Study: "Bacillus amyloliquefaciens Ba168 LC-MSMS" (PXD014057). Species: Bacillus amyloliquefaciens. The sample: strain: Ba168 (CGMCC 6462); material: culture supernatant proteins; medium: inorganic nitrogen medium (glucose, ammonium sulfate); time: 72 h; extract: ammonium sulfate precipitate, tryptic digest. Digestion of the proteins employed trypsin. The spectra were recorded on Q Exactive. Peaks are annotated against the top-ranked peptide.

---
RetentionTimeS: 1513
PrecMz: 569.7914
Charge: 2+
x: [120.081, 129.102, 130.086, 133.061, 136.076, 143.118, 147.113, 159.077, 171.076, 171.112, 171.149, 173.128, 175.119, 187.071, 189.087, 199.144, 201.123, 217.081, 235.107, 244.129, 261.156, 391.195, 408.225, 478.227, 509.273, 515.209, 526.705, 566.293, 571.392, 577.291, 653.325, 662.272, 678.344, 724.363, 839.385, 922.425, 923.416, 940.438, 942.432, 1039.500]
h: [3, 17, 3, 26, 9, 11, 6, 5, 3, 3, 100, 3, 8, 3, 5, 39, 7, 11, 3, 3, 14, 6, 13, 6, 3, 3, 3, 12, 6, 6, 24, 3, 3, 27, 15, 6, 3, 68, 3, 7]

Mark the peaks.
120.081 = imm. F; 129.102 = y1-H2O; 130.086 = y1-NH3; 147.113 = y1; 159.077 = internal AS; 171.149 = a2; 173.128 = internal VT-CO; 187.071 = internal DA; 189.087 = internal TD-CO; 199.144 = b2; 201.123 = internal VT; 217.081 = internal TD; 244.129 = y2-NH3; 261.156 = y2; 391.195 = y3-NH3; 408.225 = y3; 509.273 = y4; 566.293 = y5; 653.325 = y6; 724.363 = y7; 839.385 = y8; 922.425 = y9-H2O; 923.416 = y9-NH3; 940.438 = y9; 1039.500 = y10

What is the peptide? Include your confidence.
VVTDASGTFNK
Match probability: 99%

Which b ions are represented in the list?
b2.

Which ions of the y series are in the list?
y1, y2, y3, y4, y5, y6, y7, y8, y9 and y10.